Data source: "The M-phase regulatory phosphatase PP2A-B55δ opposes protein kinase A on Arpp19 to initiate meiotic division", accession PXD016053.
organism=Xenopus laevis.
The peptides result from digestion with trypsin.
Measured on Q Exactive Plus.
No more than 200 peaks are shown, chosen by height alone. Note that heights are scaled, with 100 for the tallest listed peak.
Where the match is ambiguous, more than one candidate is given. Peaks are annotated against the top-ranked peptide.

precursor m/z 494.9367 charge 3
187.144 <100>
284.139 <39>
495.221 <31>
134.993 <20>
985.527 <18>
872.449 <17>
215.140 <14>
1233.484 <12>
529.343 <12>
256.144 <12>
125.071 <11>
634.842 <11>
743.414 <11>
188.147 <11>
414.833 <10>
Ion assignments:
y6: 743.414
y7: 872.449
y8: 985.527
y10^2+: 634.842
b2: 215.140
a2: 187.144
internal-PW-28: 256.144
internal-PW: 284.139
a2 M+1: 188.147
Plausible peptides:
#1 TIPWLEN(+0.98)RVPEK: fairly high, 85%
Formula: C68H107N17O20; Theoretical neutral mass: 1481.7878 Da; Bonds covered: 4 of 11; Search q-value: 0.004; Order taken from the database: T1-I2, P3-W4, N7-K12